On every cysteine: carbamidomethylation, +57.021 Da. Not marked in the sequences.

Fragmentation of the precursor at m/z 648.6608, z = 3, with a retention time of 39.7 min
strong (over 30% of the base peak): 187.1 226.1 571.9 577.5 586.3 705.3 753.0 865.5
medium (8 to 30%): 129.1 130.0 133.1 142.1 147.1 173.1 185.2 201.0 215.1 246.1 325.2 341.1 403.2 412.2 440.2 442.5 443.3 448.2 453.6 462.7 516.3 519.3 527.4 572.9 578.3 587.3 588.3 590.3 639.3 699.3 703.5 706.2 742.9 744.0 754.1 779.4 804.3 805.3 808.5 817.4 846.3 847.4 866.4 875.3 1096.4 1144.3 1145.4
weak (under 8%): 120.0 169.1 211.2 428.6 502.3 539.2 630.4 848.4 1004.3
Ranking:
1. LTPQVFDCHFLPNEVK (99%)
Formula: C89H134N22O25S; Calculated monoisotopic mass: 1942.9611 Da; Precursor mass error: -0.3 ppm; Bonds covered: 8 of 15; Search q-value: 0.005; Protein's organism: Homo sapiens; Residues the ladder does not order: L1-T2, P3-Q4, F6-H9, P12-E14
Peak annotations: y1 (147.1), y2 (246.1), y5 (586.3), y6 (699.3), y7 (846.3), y11^2+ (703.5), y12^2+ (753.0), y12^3+ (502.3), y14^2+ (865.5), y14^3+ (577.5), b2 (215.1), b4 (440.2), b5 (539.2), a2 (187.1), a4 (412.2), immonium F (120.0), y7 isotope (847.4)

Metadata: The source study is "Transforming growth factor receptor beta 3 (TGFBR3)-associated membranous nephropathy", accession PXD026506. Species: Homo sapiens. Frozen biopsy lysed by bead beating, immune complexes captured on protein G Dynabeads, trypsin-digested, C18 desalted; nanoLC (CSH C18, 60 min gradient) with Orbitrap Fusion Lumos, HCD MS/MS in the ion trap. The digesting enzyme was trypsin. Acquisition was done on Orbitrap Fusion Lumos. Fragment m/z values are accurate only to about 0.5.